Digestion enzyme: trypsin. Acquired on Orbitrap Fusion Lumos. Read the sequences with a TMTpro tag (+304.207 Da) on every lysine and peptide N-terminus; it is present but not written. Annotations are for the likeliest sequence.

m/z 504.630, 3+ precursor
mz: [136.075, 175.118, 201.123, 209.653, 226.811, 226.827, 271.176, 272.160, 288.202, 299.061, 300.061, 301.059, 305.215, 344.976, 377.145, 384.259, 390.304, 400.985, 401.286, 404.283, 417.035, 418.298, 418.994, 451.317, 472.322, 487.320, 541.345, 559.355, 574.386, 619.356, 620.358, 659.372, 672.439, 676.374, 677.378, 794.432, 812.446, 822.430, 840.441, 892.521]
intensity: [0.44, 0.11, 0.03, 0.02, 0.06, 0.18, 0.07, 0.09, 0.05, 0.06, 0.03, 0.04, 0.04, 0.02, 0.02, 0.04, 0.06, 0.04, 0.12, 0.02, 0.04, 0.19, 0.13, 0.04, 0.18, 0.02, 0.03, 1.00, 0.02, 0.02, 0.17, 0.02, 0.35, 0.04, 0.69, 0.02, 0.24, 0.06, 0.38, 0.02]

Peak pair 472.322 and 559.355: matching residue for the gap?
The two peaks differ by 87.033; this matches serine (S), residue mass 87.032.

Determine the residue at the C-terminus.
R (arginine).

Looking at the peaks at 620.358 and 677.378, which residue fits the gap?
Measured gap 57.020 versus residue mass 57.021: a match to glycine (G).

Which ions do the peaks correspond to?
m/z 175.118: y1 +R
m/z 288.202: y2 +L
m/z 401.286: y3 +L
m/z 472.322: y4 +A
m/z 559.355: y5 +S
m/z 672.439: y6 +I
m/z 892.521: y8 +GY
m/z 418.298: b1 +I
m/z 620.358: b3 +SD
m/z 677.378: b4 +G
m/z 840.441: b5 +Y
m/z 271.176: y2-NH3
m/z 384.259: y3-NH3
m/z 541.345: y5-H2O
m/z 487.320: b2-H2O
m/z 659.372: b4-H2O
m/z 822.430: b5-H2O
m/z 390.304: a1
m/z 812.446: a5
m/z 201.123: int IS
m/z 272.160: int ISA
m/z 136.075: imm Y
m/z 305.215: whole tag

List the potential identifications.
ISDGYISALLR [near certain]

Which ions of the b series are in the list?
b1, b3, b4 and b5.

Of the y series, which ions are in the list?
y1, y2, y3, y4, y5, y6 and y8.

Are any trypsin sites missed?
There are none.